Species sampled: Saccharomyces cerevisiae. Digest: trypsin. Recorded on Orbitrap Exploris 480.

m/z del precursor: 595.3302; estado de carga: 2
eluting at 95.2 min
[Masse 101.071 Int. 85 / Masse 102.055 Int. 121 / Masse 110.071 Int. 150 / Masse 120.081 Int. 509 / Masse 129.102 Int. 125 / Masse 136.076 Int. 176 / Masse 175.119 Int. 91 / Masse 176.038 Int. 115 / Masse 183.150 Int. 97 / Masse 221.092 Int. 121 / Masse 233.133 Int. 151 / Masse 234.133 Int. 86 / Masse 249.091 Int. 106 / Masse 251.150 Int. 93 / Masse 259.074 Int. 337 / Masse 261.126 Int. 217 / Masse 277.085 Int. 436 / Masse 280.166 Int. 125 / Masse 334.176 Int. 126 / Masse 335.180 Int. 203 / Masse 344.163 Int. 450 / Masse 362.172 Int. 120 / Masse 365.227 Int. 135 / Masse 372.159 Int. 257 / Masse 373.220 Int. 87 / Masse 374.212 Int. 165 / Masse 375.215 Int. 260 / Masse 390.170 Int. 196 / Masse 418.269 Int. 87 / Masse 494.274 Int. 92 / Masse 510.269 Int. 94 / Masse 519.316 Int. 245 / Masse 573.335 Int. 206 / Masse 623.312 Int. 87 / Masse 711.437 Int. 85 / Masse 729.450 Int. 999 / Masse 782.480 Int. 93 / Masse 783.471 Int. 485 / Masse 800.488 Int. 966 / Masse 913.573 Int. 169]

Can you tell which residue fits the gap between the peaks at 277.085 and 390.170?
The spacing of 113.085 matches leucine or isoleucine (L/I), whose residue mass is 113.084.

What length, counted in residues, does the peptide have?
Residue count: 11.

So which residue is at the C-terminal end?
Lysine [K].

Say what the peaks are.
[(418.269, "y(4)"), (519.316, "y(5)"), (729.450, "y(7)"), (365.227, "y(7)²⁺"), (800.488, "y(8)"), (913.573, "y(9)"), (176.038, "b(1)"), (277.085, "b(2)"), (390.170, "b(3)"), (129.102, "y(1)-H2O"), (711.437, "y(7)-H2O"), (782.480, "y(8)-H2O"), (259.074, "b(2)-H2O"), (372.159, "b(3)-H2O"), (249.091, "a(2)"), (362.172, "a(3)")]

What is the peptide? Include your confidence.
(+27.99)-M(+15.99)TIAPITGTIK
Conf.: 0.85
Alternatives: -

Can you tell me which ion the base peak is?
The ion at m/z 729.450 is y(7), corresponding to the last 7 residues (PITGTIK), charge 1+.

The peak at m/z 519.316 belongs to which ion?
m/z 519.316: y(5), the last 5 residues (TGTIK), charge 1+.